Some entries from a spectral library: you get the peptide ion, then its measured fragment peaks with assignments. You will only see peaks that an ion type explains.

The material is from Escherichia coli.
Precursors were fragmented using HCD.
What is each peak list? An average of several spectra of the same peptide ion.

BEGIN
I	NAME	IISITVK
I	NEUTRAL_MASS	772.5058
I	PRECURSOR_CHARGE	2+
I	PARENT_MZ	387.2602
129.103 22 = y1-H2O, 130.087 15 = y1-NH3, 147.113 34 = y1, 187.145 7 = internal IT-CO, 197.129 4 = internal IT-H2O, 199.181 95 = a2, 215.140 7 = internal IT, 227.176 12 = b2, 228.171 3 = y2-H2O, 246.182 28 = y2,
284.161 35 = internal SIT-H2O, 296.197 6 = b3-H2O, 302.172 29 = internal SIT, 329.219 4 = y3-H2O, 347.229 30 = y3, 401.240 4 = internal SITV, 415.256 5 = internal ISIT, 460.314 8 = y4, 529.336 9 = y5-H2O, 547.346 100 = y5,
642.419 5 = y6-H2O, 660.430 42 = y6
END
Estimated probability: 0.99

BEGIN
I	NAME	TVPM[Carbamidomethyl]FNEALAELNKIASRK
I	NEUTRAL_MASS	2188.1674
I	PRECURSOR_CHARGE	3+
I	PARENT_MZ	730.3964
173.128 100 = a2, 201.123 28 = b2, 461.283 24 = y4, 465.300 8 = y8²⁺, 574.367 41 = y5, 702.462 14 = y6, 721.921 9 = y13²⁺, 816.506 21 = y7, 852.476 33 = y15²⁺, 1129.668 10 = y10,
1703.948 23 = y15
END
Estimated probability: 0.98